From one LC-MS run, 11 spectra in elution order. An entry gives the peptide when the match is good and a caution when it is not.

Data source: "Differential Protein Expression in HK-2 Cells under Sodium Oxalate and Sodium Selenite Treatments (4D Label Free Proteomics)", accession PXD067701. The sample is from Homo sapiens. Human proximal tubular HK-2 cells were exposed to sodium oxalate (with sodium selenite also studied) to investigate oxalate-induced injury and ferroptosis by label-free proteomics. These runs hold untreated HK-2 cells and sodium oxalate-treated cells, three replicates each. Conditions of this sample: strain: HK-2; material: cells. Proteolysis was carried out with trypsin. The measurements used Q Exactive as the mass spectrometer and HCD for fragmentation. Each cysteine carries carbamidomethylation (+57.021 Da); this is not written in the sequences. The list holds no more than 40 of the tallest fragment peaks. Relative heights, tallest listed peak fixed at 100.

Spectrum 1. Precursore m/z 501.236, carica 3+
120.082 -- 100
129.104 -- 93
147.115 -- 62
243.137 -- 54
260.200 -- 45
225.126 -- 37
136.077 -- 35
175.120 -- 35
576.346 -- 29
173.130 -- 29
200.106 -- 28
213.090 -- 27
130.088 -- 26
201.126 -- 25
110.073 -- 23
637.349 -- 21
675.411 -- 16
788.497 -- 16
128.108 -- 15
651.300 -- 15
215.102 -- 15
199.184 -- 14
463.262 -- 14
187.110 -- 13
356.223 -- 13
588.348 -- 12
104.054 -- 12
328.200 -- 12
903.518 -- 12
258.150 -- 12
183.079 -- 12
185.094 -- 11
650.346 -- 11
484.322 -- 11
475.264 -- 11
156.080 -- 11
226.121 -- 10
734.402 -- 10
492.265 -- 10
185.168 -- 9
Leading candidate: no confident match

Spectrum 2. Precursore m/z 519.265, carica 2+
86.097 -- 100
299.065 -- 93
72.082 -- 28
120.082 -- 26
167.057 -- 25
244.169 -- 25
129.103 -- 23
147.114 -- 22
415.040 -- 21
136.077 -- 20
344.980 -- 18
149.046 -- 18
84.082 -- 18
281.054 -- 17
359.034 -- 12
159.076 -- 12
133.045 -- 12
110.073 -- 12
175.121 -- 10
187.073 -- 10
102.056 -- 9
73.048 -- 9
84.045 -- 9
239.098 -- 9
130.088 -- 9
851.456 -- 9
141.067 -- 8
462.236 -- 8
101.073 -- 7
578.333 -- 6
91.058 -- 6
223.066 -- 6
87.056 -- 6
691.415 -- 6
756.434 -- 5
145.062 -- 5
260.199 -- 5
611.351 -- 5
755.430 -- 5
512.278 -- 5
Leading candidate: GECLNFGIK [probable, 90%]
Labelled peaks: 84.045 = immonium E-H2O | 84.082 = immonium K-NH3 | 86.097 = immonium L/I | 87.056 = immonium N | 102.056 = immonium E | 120.082 = immonium F | 129.103 = y1-H2O | 130.088 = y1-NH3 | 133.045 = immonium C(cam) | 147.114 = y1 | 159.076 = a2 | 187.073 = b2 | 260.199 = y2 | 578.333 = y5 | 691.415 = y6 | 851.456 = y7

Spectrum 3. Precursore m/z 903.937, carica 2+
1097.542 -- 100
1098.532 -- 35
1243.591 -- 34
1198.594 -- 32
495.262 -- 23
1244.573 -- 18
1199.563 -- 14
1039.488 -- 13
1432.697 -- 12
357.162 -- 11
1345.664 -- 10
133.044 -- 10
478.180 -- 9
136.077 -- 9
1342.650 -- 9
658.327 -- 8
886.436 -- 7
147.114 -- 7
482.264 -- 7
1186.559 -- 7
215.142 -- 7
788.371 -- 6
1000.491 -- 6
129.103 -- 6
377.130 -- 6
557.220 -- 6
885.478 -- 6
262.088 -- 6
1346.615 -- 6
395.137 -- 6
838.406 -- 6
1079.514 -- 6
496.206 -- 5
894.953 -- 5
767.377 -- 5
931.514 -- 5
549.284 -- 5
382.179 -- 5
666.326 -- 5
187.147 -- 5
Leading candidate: ITCSFTPGSCTLTAYK [confident, 99%]
Labelled peaks: 129.103 = y1-H2O | 133.044 = immonium C(cam) | 136.077 = immonium Y | 147.114 = y1 | 187.147 = a2 | 215.142 = b2 | 262.088 = int(TC) | 357.162 = b3-H2O | 482.264 = y4 | 1000.491 = y9 | 1097.542 = y10 | 1198.594 = y11 | 1345.664 = y12 | 1432.697 = y13

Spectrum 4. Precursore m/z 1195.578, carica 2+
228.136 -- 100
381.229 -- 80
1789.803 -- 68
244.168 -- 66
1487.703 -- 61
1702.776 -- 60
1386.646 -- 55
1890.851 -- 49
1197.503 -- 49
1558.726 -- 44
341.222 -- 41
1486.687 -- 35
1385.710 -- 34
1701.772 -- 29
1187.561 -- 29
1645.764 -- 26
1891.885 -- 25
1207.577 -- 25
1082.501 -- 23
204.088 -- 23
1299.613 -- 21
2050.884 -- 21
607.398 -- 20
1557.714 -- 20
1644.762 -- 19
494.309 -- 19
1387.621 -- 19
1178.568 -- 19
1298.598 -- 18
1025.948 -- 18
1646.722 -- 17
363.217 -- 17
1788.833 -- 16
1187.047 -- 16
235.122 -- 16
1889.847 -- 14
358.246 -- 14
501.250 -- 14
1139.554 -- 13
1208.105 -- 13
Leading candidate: LNICTSGSATSCEECLLIHPK [confident, 99%]
Labelled peaks: 228.136 = b2 | 244.168 = y2 | 341.222 = b3 | 363.217 = y3-H2O | 381.229 = y3 | 494.309 = y4 | 501.250 = b4 | 607.398 = y5 | 1187.047 = p-NH3²⁺ | 1298.598 = y10 | 1299.613 = y10 13C | 1486.687 = y12 | 1557.714 = y13 | 1644.762 = y14 | 1645.764 = y14 13C | 1701.772 = y15 | 1788.833 = y16 | 1889.847 = y17

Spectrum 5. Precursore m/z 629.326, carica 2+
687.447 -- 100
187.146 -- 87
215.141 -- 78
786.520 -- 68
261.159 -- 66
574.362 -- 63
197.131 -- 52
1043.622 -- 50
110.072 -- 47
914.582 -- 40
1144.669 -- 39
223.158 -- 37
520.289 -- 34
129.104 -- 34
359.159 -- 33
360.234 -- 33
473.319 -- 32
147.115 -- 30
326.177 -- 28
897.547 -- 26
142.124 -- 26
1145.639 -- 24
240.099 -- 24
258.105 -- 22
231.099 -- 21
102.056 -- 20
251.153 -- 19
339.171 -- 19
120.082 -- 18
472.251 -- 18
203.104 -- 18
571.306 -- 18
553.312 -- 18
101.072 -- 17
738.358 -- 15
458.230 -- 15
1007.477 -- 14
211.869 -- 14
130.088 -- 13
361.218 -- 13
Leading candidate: HIDSVWPFEK [unlikely, 35%]; alternatively another sequence or form [likely, 65%]
Labelled peaks: 102.056 = immonium E | 110.072 = immonium H | 120.082 = immonium F | 129.104 = y1-H2O | 130.088 = y1-NH3 | 147.115 = y1 | 223.158 = a2 | 251.153 = b2 | 738.358 = b6 | 1007.477 = y8

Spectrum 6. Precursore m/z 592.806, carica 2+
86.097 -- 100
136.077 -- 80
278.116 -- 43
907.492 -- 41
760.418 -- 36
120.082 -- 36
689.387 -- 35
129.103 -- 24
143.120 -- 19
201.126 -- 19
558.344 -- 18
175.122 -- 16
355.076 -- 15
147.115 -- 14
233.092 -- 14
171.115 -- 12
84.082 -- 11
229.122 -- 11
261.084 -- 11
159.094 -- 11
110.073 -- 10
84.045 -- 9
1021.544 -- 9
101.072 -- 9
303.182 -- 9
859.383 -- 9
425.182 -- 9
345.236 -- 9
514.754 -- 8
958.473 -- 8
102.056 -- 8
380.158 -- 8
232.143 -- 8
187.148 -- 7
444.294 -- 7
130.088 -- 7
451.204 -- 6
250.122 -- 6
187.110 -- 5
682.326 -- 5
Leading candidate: YNFAMNVLGR [confident, 99%]
Labelled peaks: 86.097 = immonium L/I | 120.082 = immonium F | 136.077 = immonium Y | 143.120 = int(LG-CO) | 171.115 = int(LG) | 175.122 = y1 | 232.143 = y2 | 250.122 = a2 | 261.084 = b2-NH3 | 278.116 = b2 | 425.182 = b3 | 444.294 = y4 | 558.344 = y5 | 689.387 = y6 | 760.418 = y7 | 907.492 = y8 | 1021.544 = y9

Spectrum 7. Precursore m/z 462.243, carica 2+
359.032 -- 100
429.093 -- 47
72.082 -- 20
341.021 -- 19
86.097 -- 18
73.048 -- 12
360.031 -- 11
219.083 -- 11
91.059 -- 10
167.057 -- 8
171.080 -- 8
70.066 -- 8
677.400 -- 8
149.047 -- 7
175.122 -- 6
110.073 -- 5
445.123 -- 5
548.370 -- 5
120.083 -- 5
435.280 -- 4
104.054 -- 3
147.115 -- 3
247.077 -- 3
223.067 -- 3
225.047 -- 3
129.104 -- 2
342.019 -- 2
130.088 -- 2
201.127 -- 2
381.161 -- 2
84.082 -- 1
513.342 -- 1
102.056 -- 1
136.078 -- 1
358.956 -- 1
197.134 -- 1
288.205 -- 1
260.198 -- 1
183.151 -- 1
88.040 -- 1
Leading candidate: DMEIFLR [possible, 45%]; alternatively another sequence or form [possible, 55%]
Labelled peaks: 86.097 = immonium L/I | 88.040 = a1 | 102.056 = immonium E | 104.054 = immonium M | 120.083 = immonium F | 175.122 = y1 | 219.083 = a2 | 247.077 = b2 | 288.205 = y2 | 435.280 = y3 | 548.370 = y4 | 677.400 = y5

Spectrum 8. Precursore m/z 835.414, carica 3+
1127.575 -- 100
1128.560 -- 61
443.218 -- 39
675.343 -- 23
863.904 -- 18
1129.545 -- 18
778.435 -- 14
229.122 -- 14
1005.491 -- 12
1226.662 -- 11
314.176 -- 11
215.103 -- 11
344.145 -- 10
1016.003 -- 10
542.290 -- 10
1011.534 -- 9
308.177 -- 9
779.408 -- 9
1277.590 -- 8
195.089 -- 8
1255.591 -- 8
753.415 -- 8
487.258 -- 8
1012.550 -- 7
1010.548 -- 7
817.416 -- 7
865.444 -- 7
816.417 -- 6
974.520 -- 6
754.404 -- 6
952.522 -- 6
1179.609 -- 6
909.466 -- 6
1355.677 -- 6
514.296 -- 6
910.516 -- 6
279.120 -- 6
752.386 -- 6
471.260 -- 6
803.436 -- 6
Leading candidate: GHIPYPLPPNYSYGLCPGN(deam)GTTK [possible, 50%]; alternatively another sequence or form [possible, 50%]
Labelled peaks: 195.089 = b2 | 308.177 = b3 | 675.343 = y7 | 778.435 = b7 | 863.904 = y16²⁺ | 1005.491 = y10 | 1255.591 = y12

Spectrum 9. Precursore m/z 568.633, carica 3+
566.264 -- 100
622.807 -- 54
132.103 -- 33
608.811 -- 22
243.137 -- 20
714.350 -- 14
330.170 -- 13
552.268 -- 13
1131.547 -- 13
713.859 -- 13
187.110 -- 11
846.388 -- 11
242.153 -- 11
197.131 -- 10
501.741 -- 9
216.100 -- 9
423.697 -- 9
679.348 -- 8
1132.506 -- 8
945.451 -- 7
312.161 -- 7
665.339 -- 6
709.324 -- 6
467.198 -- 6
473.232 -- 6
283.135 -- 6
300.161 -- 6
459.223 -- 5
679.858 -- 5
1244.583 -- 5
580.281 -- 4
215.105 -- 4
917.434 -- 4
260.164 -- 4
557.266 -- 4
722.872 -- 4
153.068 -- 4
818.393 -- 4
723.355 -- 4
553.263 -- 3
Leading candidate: unidentified

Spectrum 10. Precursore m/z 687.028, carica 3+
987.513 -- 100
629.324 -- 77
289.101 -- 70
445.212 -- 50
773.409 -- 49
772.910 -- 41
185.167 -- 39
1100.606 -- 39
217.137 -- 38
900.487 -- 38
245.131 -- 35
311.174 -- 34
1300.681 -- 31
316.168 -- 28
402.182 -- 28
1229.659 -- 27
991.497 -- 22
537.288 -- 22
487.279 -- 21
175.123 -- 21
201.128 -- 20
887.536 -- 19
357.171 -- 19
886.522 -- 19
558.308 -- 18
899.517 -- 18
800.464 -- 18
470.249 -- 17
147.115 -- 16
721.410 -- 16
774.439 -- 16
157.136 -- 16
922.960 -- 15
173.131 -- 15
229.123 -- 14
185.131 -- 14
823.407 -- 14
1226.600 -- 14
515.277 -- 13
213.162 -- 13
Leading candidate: AGCLLPFAEISGTIPHGYR [probable, 90%]
Labelled peaks: 175.123 = y1 | 289.101 = b3 | 316.168 = int(PFA) | 402.182 = b4 | 445.212 = int(PFAE) | 487.279 = a5 | 515.277 = b5 | 629.324 = y5 | 772.910 = y14²⁺ | 773.409 = y14²⁺ 13C | 900.487 = y8 | 987.513 = y9 | 1100.606 = y10 | 1300.681 = y12

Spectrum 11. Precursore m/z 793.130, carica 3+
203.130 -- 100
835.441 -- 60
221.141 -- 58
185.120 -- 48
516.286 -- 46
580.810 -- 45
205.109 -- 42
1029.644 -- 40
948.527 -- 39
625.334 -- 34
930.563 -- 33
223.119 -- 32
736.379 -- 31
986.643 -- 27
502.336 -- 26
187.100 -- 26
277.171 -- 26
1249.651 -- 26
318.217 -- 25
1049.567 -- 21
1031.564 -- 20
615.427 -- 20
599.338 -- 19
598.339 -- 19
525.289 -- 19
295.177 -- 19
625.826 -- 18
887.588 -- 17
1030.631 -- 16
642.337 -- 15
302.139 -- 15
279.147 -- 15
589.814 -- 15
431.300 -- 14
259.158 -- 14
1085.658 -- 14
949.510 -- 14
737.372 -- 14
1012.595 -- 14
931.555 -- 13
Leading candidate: VHAELADVLTEAVVDSILAIK(carb)K [likely, 75%]; alternatively VHAELADVLTEAVVDSILAIKK(carb) [unlikely, 15%]
Labelled peaks, assuming the first: 302.139 = int(TEA) | 318.217 = y2 | 431.300 = y3 | 502.336 = y4 | 516.286 = b10-H2O²⁺ | 525.289 = b10²⁺ | 580.810 = b11-H2O²⁺ | 589.814 = b11²⁺ | 615.427 = y5 | 625.334 = b12²⁺ | 736.379 = b7 | 835.441 = b8 | 930.563 = y8 | 948.527 = b9 | 1012.595 = y9-NH3 | 1029.644 = y9 | 1031.564 = b10-H2O | 1049.567 = b10 | 1249.651 = b12